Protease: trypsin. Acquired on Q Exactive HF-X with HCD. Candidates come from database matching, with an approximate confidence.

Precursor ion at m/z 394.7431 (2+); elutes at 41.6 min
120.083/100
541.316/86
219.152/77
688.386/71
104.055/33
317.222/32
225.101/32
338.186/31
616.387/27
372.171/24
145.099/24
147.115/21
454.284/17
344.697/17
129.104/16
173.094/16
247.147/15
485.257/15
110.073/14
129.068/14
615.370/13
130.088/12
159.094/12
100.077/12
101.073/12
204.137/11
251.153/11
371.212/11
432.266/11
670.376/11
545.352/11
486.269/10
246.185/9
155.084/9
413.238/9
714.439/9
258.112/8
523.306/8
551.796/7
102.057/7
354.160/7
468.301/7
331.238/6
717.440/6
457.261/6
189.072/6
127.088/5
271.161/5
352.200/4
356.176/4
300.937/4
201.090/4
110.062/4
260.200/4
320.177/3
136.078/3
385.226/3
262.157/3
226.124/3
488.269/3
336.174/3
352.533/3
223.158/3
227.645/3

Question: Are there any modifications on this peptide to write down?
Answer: No modifications to list.

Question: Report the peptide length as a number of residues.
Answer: It contains 7 residues.

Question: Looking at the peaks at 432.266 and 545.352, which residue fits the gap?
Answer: The peaks are 113.086 apart, matching leucine or isoleucine (L/I) with residue mass 113.084.

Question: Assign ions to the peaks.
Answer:
y1 147.115
y2 246.185
y3 432.266
y4 545.352
y5 616.387
y6 717.440
b2 173.094
y1-H2O 129.104
y1-NH3 130.088
b2-H2O 155.084
b3-H2O 226.124
a2 145.099
imm. W 159.094

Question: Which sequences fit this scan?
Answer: {"ATALWVK": 0.99}

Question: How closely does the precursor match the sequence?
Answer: The calculated m/z equals 394.7369; accordingly, the error equals +15.7 ppm.

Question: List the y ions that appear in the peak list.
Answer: y1, y2, y3, y4, y5 and y6.